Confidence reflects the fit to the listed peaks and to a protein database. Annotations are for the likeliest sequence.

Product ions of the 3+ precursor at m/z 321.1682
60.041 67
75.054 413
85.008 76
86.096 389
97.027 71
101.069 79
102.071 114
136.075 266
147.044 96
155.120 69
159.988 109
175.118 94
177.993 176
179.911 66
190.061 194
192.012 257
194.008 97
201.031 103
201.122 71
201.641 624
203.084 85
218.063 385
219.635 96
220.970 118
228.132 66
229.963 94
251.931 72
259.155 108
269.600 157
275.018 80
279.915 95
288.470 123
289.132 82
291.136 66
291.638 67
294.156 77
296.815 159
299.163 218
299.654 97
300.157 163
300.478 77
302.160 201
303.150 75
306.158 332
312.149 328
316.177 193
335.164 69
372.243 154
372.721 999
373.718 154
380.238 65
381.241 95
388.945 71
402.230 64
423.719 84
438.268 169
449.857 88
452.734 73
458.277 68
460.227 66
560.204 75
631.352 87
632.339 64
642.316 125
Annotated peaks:
y1 +R: 175.118
y3²⁺ +VK: 201.641
y4²⁺ +D: 259.155
y5 +N: 631.352
y5²⁺: 316.177
y6²⁺ +I: 372.721
y7²⁺ +C(cam): 452.734
y7³⁺: 302.160
b2 +GC(cam): 218.063
b5 +IND: 560.204
a2: 190.061
a3: 303.150
Imm-L/I: 86.096
Peptide call: GC(cam)INDVKR
Probability correct: 0.99
Also possible: none close
Molecular formula: C38H68N14O13S | Calculated monoisotopic mass: 960.4811 Da | Error: +1.7 ppm | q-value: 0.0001 | From protein: Peptidase C14 caspase domain-containing protein (L484_019225, W9QR00) | Position in protein: 21-28 | Precursor neutral mass: 960.483 Da | Order not shown by the fragments: V6-K7

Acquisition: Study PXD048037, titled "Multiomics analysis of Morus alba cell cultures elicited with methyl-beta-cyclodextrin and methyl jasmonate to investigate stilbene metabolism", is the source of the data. The sample was sourced from Morus alba. Conditions of this sample: material: suspension culture cells; extract: total protein, phenol extraction, tryptic digest. The proteins had been digested by trypsin. Instrument: 6550 iFunnel Q-TOF LC/MS, CID.